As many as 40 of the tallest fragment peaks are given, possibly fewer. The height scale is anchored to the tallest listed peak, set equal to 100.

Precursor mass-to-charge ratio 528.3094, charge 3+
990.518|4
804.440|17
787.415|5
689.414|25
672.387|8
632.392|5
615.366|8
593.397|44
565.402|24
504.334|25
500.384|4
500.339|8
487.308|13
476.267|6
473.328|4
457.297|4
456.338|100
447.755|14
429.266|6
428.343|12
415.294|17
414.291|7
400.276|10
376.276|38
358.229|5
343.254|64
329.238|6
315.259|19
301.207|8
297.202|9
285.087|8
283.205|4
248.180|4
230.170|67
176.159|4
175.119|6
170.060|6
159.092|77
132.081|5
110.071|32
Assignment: (tmt)-LLHWDGQQK(tmt)
Conf.: firm
Mods: a TMT 6/10/11-plex tag on the N-terminus and a TMT 6/10/11-plex tag on K9; Precursor error: +1.9 ppm; Backbone bonds with an ion: 8 of 8; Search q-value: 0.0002; Observed mass: 1581.906 Da; Order not shown by the fragments: none
Peak labels: y1 = 376.28; y2 = 504.33; y3 = 632.39; y4 = 689.41; y5 = 804.44; y6 = 990.52; b1 = 343.25; b2 = 456.34; b3 = 593.40; b3++ = 297.20; b5++ = 447.76; b6++ = 476.27; y2-NH3 = 487.31; y3-NH3 = 615.37; y4-NH3 = 672.39; y5-NH3 = 787.42; a1 = 315.26; a2 = 428.34; a3 = 565.40; imm. H = 110.07; imm. W = 159.09; cleaved tag = 230.17

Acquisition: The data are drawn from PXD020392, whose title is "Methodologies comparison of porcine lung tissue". The sample derives from Sus scrofa domesticus. Sample conditions: material: lung tissue; tmt mix: control and hydrogen sulfide inhalation lung samples; fraction: fraction 4. Digested with trypsin. Acquisition details: instrument Orbitrap Fusion Lumos, fragmentation HCD.